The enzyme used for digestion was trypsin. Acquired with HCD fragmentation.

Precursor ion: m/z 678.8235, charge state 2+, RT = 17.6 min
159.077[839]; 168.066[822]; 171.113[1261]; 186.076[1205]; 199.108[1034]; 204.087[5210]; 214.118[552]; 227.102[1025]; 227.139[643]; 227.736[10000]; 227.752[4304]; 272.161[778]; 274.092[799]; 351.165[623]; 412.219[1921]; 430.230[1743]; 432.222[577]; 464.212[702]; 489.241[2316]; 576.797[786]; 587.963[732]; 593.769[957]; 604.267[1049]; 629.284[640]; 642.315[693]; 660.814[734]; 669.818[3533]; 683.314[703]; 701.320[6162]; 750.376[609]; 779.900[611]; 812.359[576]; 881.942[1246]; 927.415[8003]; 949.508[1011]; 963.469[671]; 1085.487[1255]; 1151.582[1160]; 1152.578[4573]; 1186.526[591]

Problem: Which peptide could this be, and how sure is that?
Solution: VATGTPEPN[Deamidated]GGGGNK
Probability: 99%
Other possibilities: none in contention

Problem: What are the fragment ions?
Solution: {"159.077": "int(TG)", "171.113": "b2", "199.108": "int(TP)", "227.102": "int(PE)", "272.161": "b3", "351.165": "y8++", "412.219": "b5-H2O", "430.230": "b5", "432.222": "y5", "464.212": "y10++", "489.241": "y6", "593.769": "y13++", "604.267": "y7", "629.284": "y14++", "669.818": "p-H2O++", "701.320": "y8", "812.359": "y9-H2O", "927.415": "y10", "1085.487": "y12", "1186.526": "y13"}

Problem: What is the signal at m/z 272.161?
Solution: The signal at m/z 272.161 is annotated b3: the first 3 residues (VAT), charge 1+.

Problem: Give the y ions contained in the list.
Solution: y5, y6, y7, y8, y10, y12, y13 and y14.